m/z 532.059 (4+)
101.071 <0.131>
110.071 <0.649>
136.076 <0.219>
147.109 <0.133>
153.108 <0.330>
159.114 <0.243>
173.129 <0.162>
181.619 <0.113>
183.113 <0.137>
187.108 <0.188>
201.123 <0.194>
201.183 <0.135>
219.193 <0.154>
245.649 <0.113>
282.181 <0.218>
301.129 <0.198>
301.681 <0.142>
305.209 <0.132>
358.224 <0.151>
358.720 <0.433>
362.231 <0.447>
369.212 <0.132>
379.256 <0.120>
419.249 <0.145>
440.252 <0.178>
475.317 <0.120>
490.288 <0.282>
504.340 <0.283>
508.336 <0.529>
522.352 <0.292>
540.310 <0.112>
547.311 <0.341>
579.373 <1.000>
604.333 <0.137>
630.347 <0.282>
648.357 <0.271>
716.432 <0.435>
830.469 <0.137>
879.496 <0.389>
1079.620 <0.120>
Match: [+304.2054]-GQGTLSVVTVYH[+57.0215]AK[+304.2054]
Match probability: 70%
Measured neutral mass: 2124.207 Da
Annotated peaks: y2 at 522.352; y3 at 716.432; y3^2 at 358.720; y4 at 879.496; y4^2 at 440.252; y6 at 1079.620; y6^2 at 540.310; b1 at 362.231; b2 at 490.288; b3 at 547.311; b4 at 648.357; y2-H2O at 504.340; b4-H2O at 630.347; b6-H2O at 830.469; int SV-CO at 159.114; int LS-CO at 173.129; int LS-H2O at 183.113; int SV at 187.108; int LS at 201.123; Imm-Q at 101.071; Imm-H at 110.071; Imm-Y at 136.076; intact tag at 305.209

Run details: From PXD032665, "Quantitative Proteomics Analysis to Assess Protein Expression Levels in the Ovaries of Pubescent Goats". The sample analysed here came from Capra hircus. Experimental condition: strain: Anhui white goat; material: ovary; itraq mix: prepubertal and pubertal ovaries. Cleaved with trypsin. Acquisition instrument: Q Exactive HF.